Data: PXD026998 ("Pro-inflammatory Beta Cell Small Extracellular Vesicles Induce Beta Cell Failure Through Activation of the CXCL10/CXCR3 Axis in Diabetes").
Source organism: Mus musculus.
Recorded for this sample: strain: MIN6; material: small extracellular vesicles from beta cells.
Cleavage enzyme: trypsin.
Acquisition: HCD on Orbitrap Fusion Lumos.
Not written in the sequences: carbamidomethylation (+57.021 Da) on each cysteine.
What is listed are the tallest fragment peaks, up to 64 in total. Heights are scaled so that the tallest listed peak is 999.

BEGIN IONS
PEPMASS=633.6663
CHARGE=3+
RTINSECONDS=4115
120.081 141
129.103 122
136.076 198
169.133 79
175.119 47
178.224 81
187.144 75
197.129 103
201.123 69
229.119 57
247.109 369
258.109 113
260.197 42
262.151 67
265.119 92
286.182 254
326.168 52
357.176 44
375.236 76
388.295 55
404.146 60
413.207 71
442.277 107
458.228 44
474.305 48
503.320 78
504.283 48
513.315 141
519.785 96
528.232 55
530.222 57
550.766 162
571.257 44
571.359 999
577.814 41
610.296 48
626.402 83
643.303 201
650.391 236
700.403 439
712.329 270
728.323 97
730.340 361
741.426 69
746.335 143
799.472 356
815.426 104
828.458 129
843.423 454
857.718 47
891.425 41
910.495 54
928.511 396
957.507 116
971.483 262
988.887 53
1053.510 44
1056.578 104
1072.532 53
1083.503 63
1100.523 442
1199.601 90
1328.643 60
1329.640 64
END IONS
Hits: {"DREEISLQEVEPVISR": "99%"}
PTMs: none; Theoretical neutral mass: 1897.9745 Da; Mass error: +1.3 ppm; Protein's organism: Mus musculus; Stretches of unproven order: D1-E4
Peak identities: {"y1": 175.12, "y2": 262.15, "y3": 375.24, "y4": 474.31, "y5": 571.36, "y5²⁺": 286.18, "y6": 700.40, "y7": 799.47, "y8": 928.51, "y9": 1056.58, "b4": 530.22, "b5": 643.30, "b6": 730.34, "b7": 843.42, "b8": 971.48, "b9": 1100.52, "b9²⁺": 550.77, "b10": 1199.60, "b11": 1328.64, "y8-H2O": 910.50, "y9-H2O²⁺": 519.79, "b6-H2O": 712.33, "b7-H2O²⁺": 413.21, "b9-NH3": 1083.50, "a7": 815.43, "a9": 1072.53, "internal PV-CO": 169.13, "internal PV": 197.13, "internal IS": 201.12, "internal EV": 229.12, "internal QE": 258.11, "internal QEV": 357.18, "internal SLQE": 458.23, "b11 13C": 1329.64}